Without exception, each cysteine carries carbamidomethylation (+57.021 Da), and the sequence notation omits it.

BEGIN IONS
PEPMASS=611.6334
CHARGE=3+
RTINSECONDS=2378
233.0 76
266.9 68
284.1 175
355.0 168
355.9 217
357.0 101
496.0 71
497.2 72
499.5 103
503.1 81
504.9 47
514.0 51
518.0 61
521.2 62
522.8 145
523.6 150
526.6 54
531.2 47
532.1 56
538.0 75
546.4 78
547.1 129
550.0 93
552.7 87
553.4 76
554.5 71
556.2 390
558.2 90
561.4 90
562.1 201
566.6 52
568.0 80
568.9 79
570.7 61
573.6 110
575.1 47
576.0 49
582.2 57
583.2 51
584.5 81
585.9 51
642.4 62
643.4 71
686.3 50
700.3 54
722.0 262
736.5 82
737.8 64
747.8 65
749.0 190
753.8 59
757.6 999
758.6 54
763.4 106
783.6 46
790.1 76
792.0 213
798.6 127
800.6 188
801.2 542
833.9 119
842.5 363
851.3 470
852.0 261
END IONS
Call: DDAKKPEKEENSAASTL
Chance of being right: 0.99
Next best: none close
Chemical formula: C75H125N21O32; Calculated monoisotopic mass: 1831.8800 Da; Mass error: -0.9 ppm; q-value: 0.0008; Protein: Vigilin 1 (vgl1, O59810); Residues: 284-300; Neutral mass: 1831.878 Da; Stretches of unproven order: D2-K5, P6-E10, N11-S12
What each peak is:
233.0,y2+
284.1,b3-H2O+
558.2,b5+
573.6,y16+++
585.9,b10++
686.3,b12++
722.0,b13++
757.6,b14++
792.0,b15-H2O++
801.2,b15++
842.5,b16-H2O++
851.3,b16++

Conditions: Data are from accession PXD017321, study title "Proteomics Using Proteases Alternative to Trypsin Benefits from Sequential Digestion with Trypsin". This one is from Schizosaccharomyces pombe OY26. For these measurements the instrument was LTQ Orbitrap Elite and fragmentation was done by CID. Expect fragment mass errors of up to 0.5 m/z.